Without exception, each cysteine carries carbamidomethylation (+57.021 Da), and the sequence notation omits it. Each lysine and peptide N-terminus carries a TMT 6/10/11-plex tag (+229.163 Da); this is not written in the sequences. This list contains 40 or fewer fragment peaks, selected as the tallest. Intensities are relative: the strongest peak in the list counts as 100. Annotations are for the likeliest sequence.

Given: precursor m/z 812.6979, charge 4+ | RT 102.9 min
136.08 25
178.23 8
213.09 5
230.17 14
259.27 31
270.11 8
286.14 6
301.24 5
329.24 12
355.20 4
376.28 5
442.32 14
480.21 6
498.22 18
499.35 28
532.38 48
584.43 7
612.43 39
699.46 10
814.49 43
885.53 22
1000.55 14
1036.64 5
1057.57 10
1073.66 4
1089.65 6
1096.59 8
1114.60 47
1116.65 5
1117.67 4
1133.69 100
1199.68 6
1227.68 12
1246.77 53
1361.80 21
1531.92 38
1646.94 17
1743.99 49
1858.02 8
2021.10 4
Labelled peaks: 136.08 = immonium Y, 213.09 = int PD, 230.17 = tag ion, 270.11 = int PDG, 286.14 = int DGL, 301.24 = a1, 329.24 = b1, 442.32 = b2, 498.22 = int PDGLD, 499.35 = b3, 532.38 = y2, 584.43 = a4, 612.43 = b4, 699.46 = b5, 814.49 = b6, 885.53 = b7, 1000.55 = b8, 1036.64 = y6, 1057.57 = b9, 1096.59 = b10-H2O, 1114.60 = b10, 1133.69 = y7, 1199.68 = a11, 1227.68 = b11, 1246.77 = y8, 1361.80 = y9, 1531.92 = y11, 1646.94 = y12, 1743.99 = y13, 1858.02 = y14, 2021.10 = y15
Assignment: VIGISDAN[Deamidated]GGLYNPDGLDIPYLLDKR - low; else VIGISDAN[Deamidated]GGLYNPDGIDIPYLLDKR - low
Leucine and isoleucine cannot be told apart here.
Precursor neutral mass: 3246.762 Da

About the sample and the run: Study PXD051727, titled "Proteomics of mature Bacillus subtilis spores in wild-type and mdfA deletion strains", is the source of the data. Organism: Bacillus subtilis PY79. Recorded for this sample: strain: PY79; material: mature spores; extract: high pH reversed-phase peptide fraction; fraction: 5. Protein digestion was performed with trypsin. For these measurements the instrument was Orbitrap Fusion.